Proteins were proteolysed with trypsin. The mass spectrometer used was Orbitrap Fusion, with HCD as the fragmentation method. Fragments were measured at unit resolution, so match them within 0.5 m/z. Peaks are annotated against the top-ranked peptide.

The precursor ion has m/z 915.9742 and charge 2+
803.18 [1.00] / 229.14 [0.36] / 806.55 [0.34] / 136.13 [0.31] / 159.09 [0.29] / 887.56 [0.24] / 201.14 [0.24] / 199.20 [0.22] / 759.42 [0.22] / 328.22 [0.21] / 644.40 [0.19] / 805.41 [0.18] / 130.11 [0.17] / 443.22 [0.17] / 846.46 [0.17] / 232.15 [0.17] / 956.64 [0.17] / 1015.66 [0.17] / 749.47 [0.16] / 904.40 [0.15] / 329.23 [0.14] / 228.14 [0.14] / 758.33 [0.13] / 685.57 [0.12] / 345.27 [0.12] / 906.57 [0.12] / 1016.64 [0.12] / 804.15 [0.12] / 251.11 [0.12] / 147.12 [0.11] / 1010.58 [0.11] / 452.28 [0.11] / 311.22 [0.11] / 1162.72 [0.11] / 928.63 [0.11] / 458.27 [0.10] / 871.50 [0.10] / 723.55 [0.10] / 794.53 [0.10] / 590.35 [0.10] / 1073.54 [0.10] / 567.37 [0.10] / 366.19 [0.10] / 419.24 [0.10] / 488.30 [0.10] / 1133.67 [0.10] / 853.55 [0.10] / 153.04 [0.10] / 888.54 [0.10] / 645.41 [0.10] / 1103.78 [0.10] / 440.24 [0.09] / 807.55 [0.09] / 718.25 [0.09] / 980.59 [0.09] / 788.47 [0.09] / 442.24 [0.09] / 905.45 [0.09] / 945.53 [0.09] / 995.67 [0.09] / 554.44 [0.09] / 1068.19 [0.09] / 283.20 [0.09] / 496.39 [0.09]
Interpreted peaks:
m/z 232.15: y2 +GR
m/z 345.27: y3 +L
m/z 458.27: y4 +L
m/z 644.40: y6 +GE
m/z 759.42: y7 +D
m/z 887.56: y8 +Q
m/z 1015.66: y9 +Q
m/z 1162.72: y10 +F
m/z 803.18: y14++
m/z 554.44: b5
m/z 328.22: y3-NH3
m/z 440.24: y4-H2O
m/z 199.20: a2
m/z 788.47: a7
m/z 645.41: y6 M+1
m/z 888.54: y8 M+1
m/z 1016.64: y9 M+1
Putative peptide: LIPMVDFQQDGELLGR
Estimated confidence: very high
Elemental formula: C81H131N21O25S
Error: -0.4 ppm
Observed mass: 1829.934 Da